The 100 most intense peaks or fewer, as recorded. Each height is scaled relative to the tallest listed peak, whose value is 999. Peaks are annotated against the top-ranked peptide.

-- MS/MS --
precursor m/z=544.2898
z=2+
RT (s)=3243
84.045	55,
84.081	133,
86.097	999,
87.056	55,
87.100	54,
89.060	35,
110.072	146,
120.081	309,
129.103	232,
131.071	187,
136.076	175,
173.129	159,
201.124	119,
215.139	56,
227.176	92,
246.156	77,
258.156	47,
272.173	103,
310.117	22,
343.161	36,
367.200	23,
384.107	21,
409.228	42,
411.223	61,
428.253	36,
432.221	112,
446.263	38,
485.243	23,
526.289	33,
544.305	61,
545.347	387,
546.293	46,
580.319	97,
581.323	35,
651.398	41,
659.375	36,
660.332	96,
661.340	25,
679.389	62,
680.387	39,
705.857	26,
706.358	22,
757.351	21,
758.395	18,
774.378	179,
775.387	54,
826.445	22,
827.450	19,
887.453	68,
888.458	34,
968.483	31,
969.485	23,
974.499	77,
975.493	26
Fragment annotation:
246.16	y_2
432.22	y_4
660.33	y_6
774.38	y_7
887.45	y_8
974.50	y_9
201.12	b_2
428.25	b_4
757.35	y_7-NH3
411.22	b_4-NH3
173.13	a_2
343.16	internal LND
84.05	imm(E-H2O)
86.10	imm(L/I)
87.06	imm(N)
87.10	imm(L/I) isotope
661.34	y_6 isotope
775.39	y_7 isotope
888.46	y_8 isotope
Sequence: LSLNDLGEAR, 99%
Theoretical neutral mass: 1086.5669 Da
Mass error: -1.7 ppm
Explained intensity: 46%
Bond coverage: 6 of 9
Protein match: Pre-mRNA-processing factor 6, putative (PF3D7_1110200, Q8IIR0)
Protein's organism: Plasmodium falciparum

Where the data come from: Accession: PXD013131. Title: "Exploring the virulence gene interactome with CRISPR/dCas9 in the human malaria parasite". Species: Plasmodium falciparum 3D7. Sample conditions: strain: 3D7. Digestion was done with trypsin. Data were collected with HCD fragmentation on Q Exactive HF-X.